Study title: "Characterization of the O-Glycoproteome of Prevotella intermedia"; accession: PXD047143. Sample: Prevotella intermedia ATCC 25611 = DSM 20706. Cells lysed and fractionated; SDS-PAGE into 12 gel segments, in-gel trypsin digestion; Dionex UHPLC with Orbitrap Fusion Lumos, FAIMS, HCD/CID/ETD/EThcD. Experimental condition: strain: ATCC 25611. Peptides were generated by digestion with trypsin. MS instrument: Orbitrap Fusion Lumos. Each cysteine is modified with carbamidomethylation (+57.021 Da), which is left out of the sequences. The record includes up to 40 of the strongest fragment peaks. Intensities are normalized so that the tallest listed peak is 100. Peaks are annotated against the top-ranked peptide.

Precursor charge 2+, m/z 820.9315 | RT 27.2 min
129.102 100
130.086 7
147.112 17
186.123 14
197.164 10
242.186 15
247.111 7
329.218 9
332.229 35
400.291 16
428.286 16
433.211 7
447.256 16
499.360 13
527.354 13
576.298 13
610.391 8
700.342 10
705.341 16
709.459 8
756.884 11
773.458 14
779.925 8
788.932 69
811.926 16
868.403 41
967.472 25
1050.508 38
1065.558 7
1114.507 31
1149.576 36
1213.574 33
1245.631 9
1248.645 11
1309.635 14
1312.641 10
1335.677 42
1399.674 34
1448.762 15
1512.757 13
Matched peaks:
147.112 y1
332.229 y3
447.256 y4
576.298 y5
705.341 y6
868.403 y7
967.472 y8
1114.507 y9
1213.574 y10
1312.641 y11
1399.674 y12
700.342 y12^2+
1512.757 y13
756.884 y13^2+
242.186 b2
329.218 b3
428.286 b4
527.354 b5
773.458 b7
1065.558 b9
1309.635 b11
129.102 y1-H2O
130.086 y1-NH3
1050.508 y9-CH4SO
1149.576 y10-CH4SO
1248.645 y11-CH4SO
1335.677 y12-CH4SO
1448.762 y13-CH4SO
610.391 b6-CH4SO
709.459 b7-CH4SO
1245.631 b11-CH4SO
400.291 a4
499.360 a5
788.932 parent-CH4SO^2+
811.926 parent-H2O^2+
186.123 GK internal
247.111 VM[+15.9949] internal
433.211 SVVM[+15.9949] internal
Peptide call: KLSVVM[+15.9949]VYEEDGKK
Confidence: 99%
Mods: oxidation on M6
Matched intensity: 98%
Bond coverage: 12 of 13